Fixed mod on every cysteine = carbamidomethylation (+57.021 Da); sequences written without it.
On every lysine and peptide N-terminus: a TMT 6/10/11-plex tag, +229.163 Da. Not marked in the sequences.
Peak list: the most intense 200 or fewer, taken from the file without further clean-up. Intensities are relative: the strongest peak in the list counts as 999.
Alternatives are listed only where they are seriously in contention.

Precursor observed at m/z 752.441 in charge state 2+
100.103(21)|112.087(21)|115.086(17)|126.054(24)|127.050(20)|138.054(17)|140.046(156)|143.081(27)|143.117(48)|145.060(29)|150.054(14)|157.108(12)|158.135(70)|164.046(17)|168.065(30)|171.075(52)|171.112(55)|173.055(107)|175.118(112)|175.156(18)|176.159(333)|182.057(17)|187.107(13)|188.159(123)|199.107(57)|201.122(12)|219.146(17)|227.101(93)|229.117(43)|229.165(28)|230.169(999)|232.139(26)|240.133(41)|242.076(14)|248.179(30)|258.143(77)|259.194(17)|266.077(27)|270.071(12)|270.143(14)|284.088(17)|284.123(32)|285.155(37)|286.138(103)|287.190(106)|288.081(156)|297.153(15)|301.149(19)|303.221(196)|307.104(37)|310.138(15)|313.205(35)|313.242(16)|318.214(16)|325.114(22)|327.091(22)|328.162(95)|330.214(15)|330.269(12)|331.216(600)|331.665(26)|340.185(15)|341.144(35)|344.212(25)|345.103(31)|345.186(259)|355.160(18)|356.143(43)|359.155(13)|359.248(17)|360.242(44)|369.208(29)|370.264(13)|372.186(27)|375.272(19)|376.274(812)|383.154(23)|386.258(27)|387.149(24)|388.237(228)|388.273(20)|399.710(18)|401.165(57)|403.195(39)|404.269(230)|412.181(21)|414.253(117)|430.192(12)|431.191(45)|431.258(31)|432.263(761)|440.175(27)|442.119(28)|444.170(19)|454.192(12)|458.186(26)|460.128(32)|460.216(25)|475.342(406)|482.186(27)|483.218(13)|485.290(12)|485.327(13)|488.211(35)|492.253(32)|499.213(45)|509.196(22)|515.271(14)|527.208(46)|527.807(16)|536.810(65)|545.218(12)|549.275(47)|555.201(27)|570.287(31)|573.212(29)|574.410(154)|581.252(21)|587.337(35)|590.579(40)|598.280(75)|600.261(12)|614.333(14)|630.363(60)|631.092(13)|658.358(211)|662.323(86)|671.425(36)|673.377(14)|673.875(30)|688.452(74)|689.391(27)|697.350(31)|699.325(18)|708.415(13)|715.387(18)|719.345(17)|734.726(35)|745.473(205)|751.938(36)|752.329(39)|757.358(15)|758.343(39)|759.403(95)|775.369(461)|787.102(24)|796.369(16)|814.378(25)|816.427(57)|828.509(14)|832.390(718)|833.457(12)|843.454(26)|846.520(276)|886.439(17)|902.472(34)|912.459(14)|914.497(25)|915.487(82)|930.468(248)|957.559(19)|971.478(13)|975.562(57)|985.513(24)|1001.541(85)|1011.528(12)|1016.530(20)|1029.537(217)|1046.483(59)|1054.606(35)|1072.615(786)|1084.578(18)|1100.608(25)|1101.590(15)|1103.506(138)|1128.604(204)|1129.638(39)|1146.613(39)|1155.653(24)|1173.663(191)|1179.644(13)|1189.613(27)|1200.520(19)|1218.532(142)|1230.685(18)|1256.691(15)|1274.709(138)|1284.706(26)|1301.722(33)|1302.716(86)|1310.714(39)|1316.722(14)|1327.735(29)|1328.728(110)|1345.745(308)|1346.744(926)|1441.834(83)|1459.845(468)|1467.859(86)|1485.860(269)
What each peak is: internal TP-CO at 171.112; internal TP at 199.107; internal PE at 227.101; cleaved tag at 230.169; a1+ at 303.221; b1+ at 331.216; y1-NH3+ at 359.248; internal TGNV at 372.186; y1+ at 376.274; a2+ at 404.269; b2-H2O+ at 414.253; b2+ at 432.263; y2+ at 475.342; internal PETGN at 499.213; y8-H2O++ at 527.807; y8++ at 536.810; y3+ at 574.410; y9++ at 587.337; internal PETGNV at 598.280; a4+ at 630.363; b4+ at 658.358; y4-NH3+ at 671.425; y4+ at 688.452; y5+ at 745.473; b5+ at 759.403; b6+ at 816.427; y6-H2O+ at 828.509; y6+ at 846.520; a7+ at 902.472; b7-H2O+ at 912.459; b7+ at 930.468; y7-H2O+ at 957.559; y7+ at 975.562; a8+ at 1001.541; b8-H2O+ at 1011.528; b8+ at 1029.537; y8-H2O+ at 1054.606; y8+ at 1072.615; a9+ at 1100.608; b9+ at 1128.604; y9-H2O+ at 1155.653; y9+ at 1173.663
Peptide candidates:
* TTPETGNVVK (secure)
Molecular formula: C60[13C]8H116N14[15N]2O21 | Bonds covered: 9 of 9 | Residues whose order the peaks leave open: none

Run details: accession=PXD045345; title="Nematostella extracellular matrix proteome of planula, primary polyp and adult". The sample under study is from Nematostella vectensis. Protease used: trypsin. Measured on Q Exactive.